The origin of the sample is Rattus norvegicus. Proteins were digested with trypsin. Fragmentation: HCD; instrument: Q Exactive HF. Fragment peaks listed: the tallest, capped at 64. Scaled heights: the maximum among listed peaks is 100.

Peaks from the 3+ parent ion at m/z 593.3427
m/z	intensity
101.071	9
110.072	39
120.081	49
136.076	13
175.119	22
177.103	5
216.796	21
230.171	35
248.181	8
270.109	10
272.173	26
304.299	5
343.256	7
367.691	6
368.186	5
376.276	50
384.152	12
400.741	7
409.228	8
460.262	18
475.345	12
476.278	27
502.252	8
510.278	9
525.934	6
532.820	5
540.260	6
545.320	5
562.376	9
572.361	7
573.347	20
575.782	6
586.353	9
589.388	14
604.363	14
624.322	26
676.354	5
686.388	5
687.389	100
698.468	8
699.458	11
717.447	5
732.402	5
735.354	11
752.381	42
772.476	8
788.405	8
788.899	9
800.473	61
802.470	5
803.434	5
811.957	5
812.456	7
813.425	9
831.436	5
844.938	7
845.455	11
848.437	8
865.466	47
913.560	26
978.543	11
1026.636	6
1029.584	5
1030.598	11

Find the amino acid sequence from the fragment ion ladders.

The neutral mass of the precursor (m/z 593.3427, 3+) is 1777.006 Da.

y series, read from the C-terminus, beginning at water plus a proton (19.018):
y1 175.119: +156.101 = R
y2 272.173: +97.054 = P
y3 409.228: +137.055 = H
y4 510.278: +101.050 = T
y5 624.322: +114.044 = N
y6 752.381: +128.059 = Q
y7 865.466: +113.085 = L/I
y8 978.543: +113.077 = L/I
Taking the last y ion from MH+ leaves 799.47 = a gap, not read here

Start at 1.007 (a proton) and follow the b series from the N-terminus:
b2 460.262: +459.255 = possibly E + T, or M + V, after taking off the terminal +229.16 (order not shown)
b3 573.347: +113.085 = L/I
b4 687.389: +114.042 = N
b5 800.473: +113.084 = L/I
b6 913.560: +113.087 = L/I
b7 1026.636: +113.076 = L/I

Combined: {459.255}LNLLLQNTHPR. These steps give only the mass of each gap. Mass does not tell L from I, so L stands for either.

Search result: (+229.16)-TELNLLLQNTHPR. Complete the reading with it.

459.255 = (+229.16)-TE (calculated 459.253)
Peptide mass: 1777.005 Da (calculated).

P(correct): 99%
Peak identities: 101.07 -> Q immonium; 110.07 -> H immonium; 175.12 -> y1; 230.17 -> cleaved tag; 272.17 -> y2; 367.69 -> y6-H2O 2+; 409.23 -> y3; 460.26 -> b2; 510.28 -> y4; 573.35 -> b3; 624.32 -> y5; 687.39 -> b4; 735.35 -> y6-NH3; 752.38 -> y6; 772.48 -> a5; 800.47 -> b5; 848.44 -> y7-NH3; 865.47 -> y7; 913.56 -> b6; 978.54 -> y8; 1026.64 -> b7